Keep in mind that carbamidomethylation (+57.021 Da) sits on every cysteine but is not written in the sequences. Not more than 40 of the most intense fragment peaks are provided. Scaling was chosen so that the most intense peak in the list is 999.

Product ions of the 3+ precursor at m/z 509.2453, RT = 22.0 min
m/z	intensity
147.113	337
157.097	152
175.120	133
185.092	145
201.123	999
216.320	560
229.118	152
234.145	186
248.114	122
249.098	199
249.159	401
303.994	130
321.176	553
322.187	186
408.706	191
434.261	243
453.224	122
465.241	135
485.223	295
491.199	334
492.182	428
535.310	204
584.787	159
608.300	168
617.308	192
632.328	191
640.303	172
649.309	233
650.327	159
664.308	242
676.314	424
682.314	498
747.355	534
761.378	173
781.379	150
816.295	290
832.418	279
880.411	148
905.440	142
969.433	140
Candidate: DLEAKPHM[Oxidation]HEFR, 90%
PTMs: oxidation on M8 | Molecular formula: C66H100N20O20S | Monoisotopic mass: 1524.7143 Da | Error: -0.2 ppm | Explained intensity: 32% | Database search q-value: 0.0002 | Protein match: procollagen-proline 3-dioxygenase (P3H1, A4FUY3) | Protein positions: 199-210 | Measured neutral mass: 1524.714 Da
Ion assignments:
  201.12 a2
  676.31 b11²⁺
  485.22 y7²⁺
  649.31 y10²⁺
  617.31 y10-CH4SO²⁺
  322.19 y2
  640.30 y10-H2O²⁺
  584.79 y9²⁺
  229.12 b2
  905.44 y7-CH4SO
  969.43 y7
  175.12 y1
  453.22 y7-CH4SO²⁺

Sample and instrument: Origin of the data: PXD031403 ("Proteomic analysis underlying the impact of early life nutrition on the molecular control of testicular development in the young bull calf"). Biological source: Bos taurus. Conditions of this sample: material: testes parenchyma. The peptides come from proteins digested with trypsin. Which instrument and fragmentation? Q Exactive and HCD.